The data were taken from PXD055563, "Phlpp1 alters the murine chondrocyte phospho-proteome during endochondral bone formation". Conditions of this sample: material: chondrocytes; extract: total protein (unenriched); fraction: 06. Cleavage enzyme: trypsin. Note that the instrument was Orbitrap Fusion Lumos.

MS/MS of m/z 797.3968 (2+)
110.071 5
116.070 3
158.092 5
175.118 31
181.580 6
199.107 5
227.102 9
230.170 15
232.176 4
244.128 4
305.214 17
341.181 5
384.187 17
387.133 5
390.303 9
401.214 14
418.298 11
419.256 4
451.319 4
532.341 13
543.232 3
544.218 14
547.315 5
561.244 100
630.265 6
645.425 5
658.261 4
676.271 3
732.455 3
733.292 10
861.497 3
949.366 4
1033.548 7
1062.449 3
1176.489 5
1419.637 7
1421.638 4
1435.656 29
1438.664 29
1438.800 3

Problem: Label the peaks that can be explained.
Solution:
175.118: y1 +R
401.214: y3 +PE
561.244: y4 +C[Carbamidomethyl]
676.271: y5 +N[Deamidated]
733.292: y6 +G
949.366: y8 +SE
1062.449: y9 +I
1176.489: y10 +N
418.298: b1 +[TMTpro]-I
532.341: b2 +N
645.425: b3 +I
732.455: b4 +S
861.497: b5 +E
1033.548: b7 +GN[Deamidated]
158.092: y1-NH3
384.187: y3-NH3
543.232: y4-H2O
544.218: y4-NH3
658.261: y5-H2O
390.303: a1
199.107: internal PE-CO
227.102: internal PE
387.133: internal C[Carbamidomethyl]PE
305.214: whole tag

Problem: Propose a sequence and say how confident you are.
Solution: [TMTpro]-INISEGN[Deamidated]C[Carbamidomethyl]PER
Estimated probability: 0.99
Alternative assignments: none

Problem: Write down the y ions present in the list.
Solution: y1, y3, y4, y5, y6, y8, y9 and y10.

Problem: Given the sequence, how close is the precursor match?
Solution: That is an error of +0.1 ppm, since the calculated m/z is 797.3967.

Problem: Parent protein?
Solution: Poly(rC)-binding protein 1 (Pcbp1, P60335), residues 47 to 57 (other genes whose proteins hold it: 2).

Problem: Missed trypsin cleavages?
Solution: None present.